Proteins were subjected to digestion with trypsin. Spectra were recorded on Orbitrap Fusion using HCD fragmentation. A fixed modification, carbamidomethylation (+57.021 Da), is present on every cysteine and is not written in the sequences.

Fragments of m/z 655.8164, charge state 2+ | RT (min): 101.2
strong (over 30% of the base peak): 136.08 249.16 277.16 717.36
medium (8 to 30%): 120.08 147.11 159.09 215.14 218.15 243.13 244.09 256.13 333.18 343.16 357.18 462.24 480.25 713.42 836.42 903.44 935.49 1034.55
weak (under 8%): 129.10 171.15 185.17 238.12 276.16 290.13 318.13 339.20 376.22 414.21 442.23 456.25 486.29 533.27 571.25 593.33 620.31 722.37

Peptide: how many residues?
Number of residues: 10.

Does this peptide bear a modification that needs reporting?
None to report.

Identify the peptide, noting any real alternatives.
IYMWPSAWEK
Estimated probability: 99%

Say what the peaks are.
249.16 a2, 136.08 imm(Y), 277.16 b2, 717.36 y6, 159.09 imm(W), 462.24 y3, 903.44 y7, 147.11 y1, 256.13 PSA internal, 571.25 PSAWE internal, 290.13 MW-CO internal, 129.10 y1-H2O, 533.27 y4, 318.13 MW internal, 620.31 y5, 276.16 y2, 238.12 PSA-H2O internal